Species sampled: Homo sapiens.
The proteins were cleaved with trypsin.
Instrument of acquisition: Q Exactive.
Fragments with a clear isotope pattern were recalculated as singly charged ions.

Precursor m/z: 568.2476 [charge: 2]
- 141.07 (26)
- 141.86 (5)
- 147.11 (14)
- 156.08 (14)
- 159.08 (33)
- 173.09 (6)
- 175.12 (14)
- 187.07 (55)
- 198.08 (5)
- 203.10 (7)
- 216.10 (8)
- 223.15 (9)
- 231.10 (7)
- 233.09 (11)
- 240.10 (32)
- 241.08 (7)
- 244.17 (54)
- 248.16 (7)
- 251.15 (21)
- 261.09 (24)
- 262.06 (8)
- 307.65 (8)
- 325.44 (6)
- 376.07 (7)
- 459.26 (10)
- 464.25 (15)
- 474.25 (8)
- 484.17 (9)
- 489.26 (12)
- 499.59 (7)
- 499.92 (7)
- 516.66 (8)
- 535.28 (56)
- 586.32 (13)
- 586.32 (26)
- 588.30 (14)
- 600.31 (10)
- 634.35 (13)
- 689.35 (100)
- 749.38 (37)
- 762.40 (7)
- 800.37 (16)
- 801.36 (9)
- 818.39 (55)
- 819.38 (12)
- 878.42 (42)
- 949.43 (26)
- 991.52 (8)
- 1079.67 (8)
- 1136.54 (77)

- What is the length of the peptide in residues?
  Residues: 10.

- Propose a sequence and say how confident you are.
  {"GEMETESQPK": 0.99}

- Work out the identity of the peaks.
  m/z 147.11: y1
m/z 244.17: y2
m/z 459.26: y4
m/z 588.30: y5
m/z 689.35: y6
m/z 818.39: y7
m/z 949.43: y8
m/z 187.07: b2
m/z 800.37: y7-H2O
m/z 801.36: y7-NH3
m/z 159.08: a2

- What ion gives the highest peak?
  Assignment for m/z 689.35: y6, i.e. the last 6 residues (TESQPK), charge 1+.

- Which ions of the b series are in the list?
  b2.

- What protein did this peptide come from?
  PABIR family member 2 (PABIR2, Q7Z309), residues 168 to 177.

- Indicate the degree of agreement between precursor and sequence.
  Computed m/z 568.2504, giving -5.0 ppm error.